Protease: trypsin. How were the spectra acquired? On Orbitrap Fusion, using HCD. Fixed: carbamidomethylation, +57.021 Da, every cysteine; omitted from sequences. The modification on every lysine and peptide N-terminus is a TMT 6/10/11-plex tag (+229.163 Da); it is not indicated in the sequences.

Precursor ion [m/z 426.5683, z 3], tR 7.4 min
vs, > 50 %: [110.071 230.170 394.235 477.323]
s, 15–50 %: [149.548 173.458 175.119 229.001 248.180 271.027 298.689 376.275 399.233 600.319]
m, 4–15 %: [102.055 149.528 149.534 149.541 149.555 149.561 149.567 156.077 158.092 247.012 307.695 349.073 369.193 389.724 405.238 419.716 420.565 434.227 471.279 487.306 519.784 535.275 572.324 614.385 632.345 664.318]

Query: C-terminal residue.
Lysine, i.e. K.

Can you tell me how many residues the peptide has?
It has 7 residues.

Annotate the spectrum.
* 102.055 = immonium E
* 110.071 = immonium H
* 230.170 = whole tag
* 298.689 = y3-H2O(2+)
* 307.695 = y3(2+)
* 376.275 = y1
* 405.238 = parent-CH4SO(3+)
* 420.565 = parent-H2O(3+)
* 434.227 = b2
* 471.279 = b3-CH4SO
* 477.323 = y2
* 535.275 = b3
* 600.319 = b4-CH4SO
* 614.385 = y3
* 664.318 = b4

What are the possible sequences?
GM[+15.9949]TEHTK
Est. probability: 95%
Alternatives: n/a

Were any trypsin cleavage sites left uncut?
No.

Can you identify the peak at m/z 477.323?
mz=477.323; ion=y2; description=the last 2 residues (TK), charge 1+